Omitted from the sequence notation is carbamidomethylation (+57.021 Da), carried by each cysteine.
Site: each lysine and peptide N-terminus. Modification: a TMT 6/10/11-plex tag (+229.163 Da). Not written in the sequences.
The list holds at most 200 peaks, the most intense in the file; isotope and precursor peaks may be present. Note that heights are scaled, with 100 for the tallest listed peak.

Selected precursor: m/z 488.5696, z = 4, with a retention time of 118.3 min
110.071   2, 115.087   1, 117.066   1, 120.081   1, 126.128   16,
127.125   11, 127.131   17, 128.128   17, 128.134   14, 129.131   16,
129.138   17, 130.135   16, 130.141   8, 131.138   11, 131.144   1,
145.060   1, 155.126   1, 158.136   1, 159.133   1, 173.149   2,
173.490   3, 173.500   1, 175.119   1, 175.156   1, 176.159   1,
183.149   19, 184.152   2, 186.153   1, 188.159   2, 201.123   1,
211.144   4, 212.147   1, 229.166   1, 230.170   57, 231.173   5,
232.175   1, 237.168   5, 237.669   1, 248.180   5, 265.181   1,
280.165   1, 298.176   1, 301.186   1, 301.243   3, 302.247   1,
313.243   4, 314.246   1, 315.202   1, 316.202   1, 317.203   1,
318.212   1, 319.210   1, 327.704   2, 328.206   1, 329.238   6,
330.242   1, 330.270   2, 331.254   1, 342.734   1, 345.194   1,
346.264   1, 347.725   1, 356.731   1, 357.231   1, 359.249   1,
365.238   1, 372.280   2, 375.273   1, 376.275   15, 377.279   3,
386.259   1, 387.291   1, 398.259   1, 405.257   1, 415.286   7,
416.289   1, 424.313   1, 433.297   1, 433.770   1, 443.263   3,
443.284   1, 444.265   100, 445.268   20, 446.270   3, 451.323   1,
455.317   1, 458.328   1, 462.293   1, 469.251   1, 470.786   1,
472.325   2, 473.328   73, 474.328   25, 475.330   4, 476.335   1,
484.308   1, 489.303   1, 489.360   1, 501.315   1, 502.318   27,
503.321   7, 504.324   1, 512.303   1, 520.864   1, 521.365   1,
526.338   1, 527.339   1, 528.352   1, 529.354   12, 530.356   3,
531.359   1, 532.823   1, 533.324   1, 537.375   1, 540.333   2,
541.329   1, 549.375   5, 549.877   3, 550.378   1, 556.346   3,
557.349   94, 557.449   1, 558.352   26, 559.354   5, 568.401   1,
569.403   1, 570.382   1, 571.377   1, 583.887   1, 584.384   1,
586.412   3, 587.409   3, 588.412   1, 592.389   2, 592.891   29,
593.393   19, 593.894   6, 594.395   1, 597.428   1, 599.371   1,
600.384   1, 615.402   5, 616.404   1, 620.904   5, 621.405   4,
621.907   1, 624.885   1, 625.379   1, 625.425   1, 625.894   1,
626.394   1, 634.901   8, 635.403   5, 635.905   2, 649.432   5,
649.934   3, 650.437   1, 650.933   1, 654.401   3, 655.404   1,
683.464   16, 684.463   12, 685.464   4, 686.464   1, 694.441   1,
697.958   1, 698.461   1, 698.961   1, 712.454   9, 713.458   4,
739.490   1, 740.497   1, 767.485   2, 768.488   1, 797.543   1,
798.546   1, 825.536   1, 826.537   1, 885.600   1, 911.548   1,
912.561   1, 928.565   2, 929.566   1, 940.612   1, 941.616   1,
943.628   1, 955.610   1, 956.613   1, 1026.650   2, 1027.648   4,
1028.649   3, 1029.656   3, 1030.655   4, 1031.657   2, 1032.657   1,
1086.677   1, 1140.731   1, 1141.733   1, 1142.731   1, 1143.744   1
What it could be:
1. VDIPISGKPLPK (very high)
PTMs: only the fixed ones | Cleavages seen: 11 of 11 | Measured neutral mass: 1950.249 Da | Stretches of unproven order: none
Identified fragments: 117.066 internal-SG-CO, 126.128 reporter ion, 127.125 reporter ion, 127.131 reporter ion, 128.128 reporter ion, 128.134 reporter ion, 129.131 reporter ion, 129.138 reporter ion, 130.135 reporter ion, 130.141 reporter ion, 131.138 reporter ion, 131.144 reporter ion, 145.060 internal-SG, 183.149 internal-IP-CO, 184.152 internal-IP-CO isotope, 201.123 internal-IS, 211.144 internal-IP, 212.147 internal-IP isotope, 230.170 tag ion, 231.173 tag ion isotope, 232.175 tag ion 2nd isotope, 237.168 y(2)^2, 237.669 y(2)^2 isotope, 280.165 internal-PIS-H2O, 298.176 internal-PIS, 301.243 a(1), 302.247 a(1) isotope, 329.238 b(1), 330.242 b(1) isotope, 359.249 y(1)-NH3, 376.275 y(1), 377.279 y(1) isotope, 387.291 internal-GK-CO, 415.286 internal-GK, 416.289 internal-GK isotope, 444.265 b(2), 445.268 b(2) isotope, 446.270 b(2) 2nd isotope, 455.317 y(2)-H2O, 473.328 y(2), 474.328 y(2) isotope, 475.330 y(2) 2nd isotope, 476.335 y(2) 3rd isotope, 484.308 precursor-NH3^4, 502.318 internal-SGK, 503.321 internal-SGK isotope, 504.324 internal-SGK 2nd isotope, 520.864 y(5)^2, 521.365 y(5)^2 isotope, 529.354 a(3), 530.356 a(3) isotope, 531.359 a(3) 2nd isotope, 549.375 y(6)^2, 549.877 y(6)^2 isotope, 550.378 y(6)^2 2nd isotope, 557.349 b(3), 558.352 b(3) isotope, 559.354 b(3) 2nd isotope, 568.401 y(3)-H2O, 569.403 y(3)-H2O isotope, 583.887 y(7)-H2O^2, 584.384 y(7)-H2O^2 isotope, 586.412 y(3), 592.891 y(7)^2, 593.393 y(7)^2 isotope, 593.894 y(7)^2 2nd isotope, 594.395 y(7)^2 3rd isotope, 599.371 internal-SGKP, 615.402 internal-ISGK, 616.404 internal-ISGK isotope, 625.425 internal-GKPL, 634.901 b(8)^2, 635.403 b(8)^2 isotope, 635.905 b(8)^2 2nd isotope, 649.432 y(8)^2, 649.934 y(8)^2 isotope, 650.437 y(8)^2 2nd isotope, 650.933 y(8)^2 3rd isotope, 654.401 b(4), 655.404 b(4) isotope, 683.464 y(4), 684.463 y(4) isotope, 685.464 y(4) 2nd isotope, 686.464 y(4) 3rd isotope, 697.958 y(9)^2, 698.461 y(9)^2 isotope, 698.961 y(9)^2 2nd isotope, 712.454 internal-PISGK, 713.458 internal-PISGK isotope, 739.490 a(5), 740.497 a(5) isotope, 767.485 b(5), 768.488 b(5) isotope

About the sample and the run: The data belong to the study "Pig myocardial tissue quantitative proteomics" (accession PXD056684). The biological source of the sample is Sus scrofa domesticus. Recorded for this sample: strain: Large White; material: myocardial tissue. Digestion was done with trypsin. Setup: Orbitrap Fusion, HCD.